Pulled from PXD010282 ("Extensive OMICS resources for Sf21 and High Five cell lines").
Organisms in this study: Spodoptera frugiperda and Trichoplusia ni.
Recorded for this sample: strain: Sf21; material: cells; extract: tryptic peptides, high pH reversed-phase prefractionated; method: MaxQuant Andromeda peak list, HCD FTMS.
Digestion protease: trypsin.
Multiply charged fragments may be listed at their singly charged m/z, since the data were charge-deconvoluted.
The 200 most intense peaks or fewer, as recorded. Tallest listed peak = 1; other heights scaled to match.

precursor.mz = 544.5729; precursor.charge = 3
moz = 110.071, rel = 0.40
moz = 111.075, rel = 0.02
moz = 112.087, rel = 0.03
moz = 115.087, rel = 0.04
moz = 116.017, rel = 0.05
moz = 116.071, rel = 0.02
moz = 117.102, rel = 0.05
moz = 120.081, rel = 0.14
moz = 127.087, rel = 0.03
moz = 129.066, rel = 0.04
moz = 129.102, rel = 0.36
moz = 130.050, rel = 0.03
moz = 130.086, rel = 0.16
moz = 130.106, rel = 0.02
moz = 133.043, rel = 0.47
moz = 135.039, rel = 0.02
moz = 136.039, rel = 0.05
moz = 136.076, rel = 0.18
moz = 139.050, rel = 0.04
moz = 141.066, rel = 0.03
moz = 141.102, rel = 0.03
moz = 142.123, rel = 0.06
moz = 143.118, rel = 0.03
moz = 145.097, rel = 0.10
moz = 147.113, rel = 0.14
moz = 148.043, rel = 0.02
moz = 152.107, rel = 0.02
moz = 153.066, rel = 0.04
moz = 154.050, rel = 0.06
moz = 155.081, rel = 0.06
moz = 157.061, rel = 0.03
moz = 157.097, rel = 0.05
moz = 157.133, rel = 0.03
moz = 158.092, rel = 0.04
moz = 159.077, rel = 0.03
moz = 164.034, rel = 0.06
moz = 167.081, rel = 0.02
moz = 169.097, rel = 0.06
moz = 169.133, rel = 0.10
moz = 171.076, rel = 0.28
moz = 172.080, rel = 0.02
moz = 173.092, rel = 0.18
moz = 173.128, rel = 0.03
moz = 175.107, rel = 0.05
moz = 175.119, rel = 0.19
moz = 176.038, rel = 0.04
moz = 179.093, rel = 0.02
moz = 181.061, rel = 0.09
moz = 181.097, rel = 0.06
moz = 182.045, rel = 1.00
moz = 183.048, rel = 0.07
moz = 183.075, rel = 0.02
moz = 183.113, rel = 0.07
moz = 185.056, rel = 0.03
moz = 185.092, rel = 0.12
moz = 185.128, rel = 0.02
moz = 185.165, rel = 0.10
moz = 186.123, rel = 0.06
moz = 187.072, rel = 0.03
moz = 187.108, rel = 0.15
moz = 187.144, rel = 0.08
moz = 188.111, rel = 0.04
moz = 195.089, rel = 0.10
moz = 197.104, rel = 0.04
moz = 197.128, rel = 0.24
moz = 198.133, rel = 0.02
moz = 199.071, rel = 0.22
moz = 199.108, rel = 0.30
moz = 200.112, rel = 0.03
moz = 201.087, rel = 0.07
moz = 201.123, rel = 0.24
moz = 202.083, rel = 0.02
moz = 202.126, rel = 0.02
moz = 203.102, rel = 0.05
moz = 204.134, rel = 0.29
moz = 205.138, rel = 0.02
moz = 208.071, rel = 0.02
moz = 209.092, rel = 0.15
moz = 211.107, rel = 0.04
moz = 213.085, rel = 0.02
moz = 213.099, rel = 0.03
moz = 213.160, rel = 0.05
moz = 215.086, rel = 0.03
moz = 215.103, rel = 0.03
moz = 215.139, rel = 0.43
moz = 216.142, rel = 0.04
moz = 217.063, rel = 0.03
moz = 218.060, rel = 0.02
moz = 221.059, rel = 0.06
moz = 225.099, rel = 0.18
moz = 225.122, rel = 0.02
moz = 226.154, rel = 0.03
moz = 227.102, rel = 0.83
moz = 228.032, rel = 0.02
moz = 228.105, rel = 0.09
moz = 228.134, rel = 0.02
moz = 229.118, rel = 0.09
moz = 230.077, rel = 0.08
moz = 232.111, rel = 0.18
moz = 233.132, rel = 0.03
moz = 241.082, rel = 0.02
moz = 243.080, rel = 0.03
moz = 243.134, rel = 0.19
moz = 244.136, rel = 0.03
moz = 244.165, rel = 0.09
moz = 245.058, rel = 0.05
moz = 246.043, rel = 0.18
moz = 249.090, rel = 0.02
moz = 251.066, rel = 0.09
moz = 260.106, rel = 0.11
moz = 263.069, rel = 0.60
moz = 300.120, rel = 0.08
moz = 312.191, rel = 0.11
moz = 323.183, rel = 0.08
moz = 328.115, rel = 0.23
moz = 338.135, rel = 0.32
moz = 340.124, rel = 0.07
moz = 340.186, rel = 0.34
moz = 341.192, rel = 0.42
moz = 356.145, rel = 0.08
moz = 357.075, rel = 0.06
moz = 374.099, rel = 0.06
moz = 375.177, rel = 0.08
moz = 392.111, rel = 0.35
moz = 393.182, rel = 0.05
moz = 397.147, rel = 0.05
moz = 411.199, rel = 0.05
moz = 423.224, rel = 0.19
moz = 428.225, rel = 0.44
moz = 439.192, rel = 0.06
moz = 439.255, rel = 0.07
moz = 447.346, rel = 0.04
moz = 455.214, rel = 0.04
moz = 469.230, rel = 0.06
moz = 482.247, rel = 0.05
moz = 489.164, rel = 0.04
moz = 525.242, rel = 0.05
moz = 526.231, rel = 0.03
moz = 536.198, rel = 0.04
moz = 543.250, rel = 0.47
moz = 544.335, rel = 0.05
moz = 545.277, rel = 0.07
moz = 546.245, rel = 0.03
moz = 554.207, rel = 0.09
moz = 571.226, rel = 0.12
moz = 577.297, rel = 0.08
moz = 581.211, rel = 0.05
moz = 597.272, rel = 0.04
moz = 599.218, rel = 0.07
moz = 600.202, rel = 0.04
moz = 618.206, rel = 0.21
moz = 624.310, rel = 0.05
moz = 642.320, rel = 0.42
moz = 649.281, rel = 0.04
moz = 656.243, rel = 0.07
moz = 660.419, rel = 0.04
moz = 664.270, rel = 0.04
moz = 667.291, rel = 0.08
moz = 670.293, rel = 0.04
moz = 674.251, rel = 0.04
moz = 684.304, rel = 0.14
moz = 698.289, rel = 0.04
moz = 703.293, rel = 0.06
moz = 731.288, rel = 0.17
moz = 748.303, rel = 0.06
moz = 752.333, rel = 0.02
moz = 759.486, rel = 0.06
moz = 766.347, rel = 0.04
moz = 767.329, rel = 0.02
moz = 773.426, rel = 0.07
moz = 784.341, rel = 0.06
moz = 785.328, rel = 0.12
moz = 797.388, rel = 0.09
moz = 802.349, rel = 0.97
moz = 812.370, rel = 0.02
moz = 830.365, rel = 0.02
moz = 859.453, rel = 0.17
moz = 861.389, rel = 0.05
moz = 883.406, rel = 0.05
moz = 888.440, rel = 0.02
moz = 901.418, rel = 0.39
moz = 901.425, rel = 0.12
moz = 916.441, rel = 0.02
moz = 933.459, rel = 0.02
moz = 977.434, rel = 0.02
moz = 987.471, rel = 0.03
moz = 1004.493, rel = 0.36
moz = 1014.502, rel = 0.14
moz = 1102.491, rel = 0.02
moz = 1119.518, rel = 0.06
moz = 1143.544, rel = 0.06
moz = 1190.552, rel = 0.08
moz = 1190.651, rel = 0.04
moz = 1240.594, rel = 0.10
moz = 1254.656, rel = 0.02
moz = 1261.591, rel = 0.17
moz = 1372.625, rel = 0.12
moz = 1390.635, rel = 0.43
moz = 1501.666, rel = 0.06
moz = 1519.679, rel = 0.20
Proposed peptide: DM[+15.9949]EPEIVC[+57.0215]VDSHGK, confident, 99%
Calculated monoisotopic mass: 1630.6967 Da
Precursor mass error: +0.1 ppm
Explained intensity: 40%
Precursor neutral mass: 1630.697 Da
Residues whose order the peaks leave open: D1-M2, V9-D10
Ions assigned: 802.349 is y7; 263.069 is b2; 133.043 is immonium C(cam); 428.225 is y4; 642.320 is y6; 341.192 is y3; 110.071 is immonium H; 901.418 is y8; 129.102 is y1-H2O; 392.111 is b3; 340.186 is internal PEI; 338.135 is internal EPE-H2O; 204.134 is y2; 328.115 is b3-CH4SO; 199.071 is b2-CH4SO; 618.206 is b5; 731.288 is b6; 130.086 is y1-NH3; 187.108 is y2-NH3; 1014.502 is y9; 147.113 is y1; 785.328 is y7-NH3; 1240.594 is y11; 554.207 is b5-CH4SO; 667.291 is b6-CH4SO; 356.145 is internal EPE; 323.183 is y3-H2O; 340.124 is internal DSH; 439.255 is internal PEIV; 703.293 is a6; 784.341 is y7-H2O; 469.230 is internal EPEI; 186.123 is y2-H2O; 439.192 is internal VDSH; 374.099 is b3-H2O; 1143.544 is y10; 397.147 is internal DSHG; 245.058 is b2-H2O; 525.242 is y5-H2O; 624.310 is y6-H2O; 411.199 is y4-NH3; 883.406 is y8-H2O; 600.202 is b5-H2O; 489.164 is b4; 188.111 is y2-NH3 isotope; 830.365 is b7; 130.106 is y1-H2O isotope; 205.138 is y2 isotope; 111.075 is immonium H isotope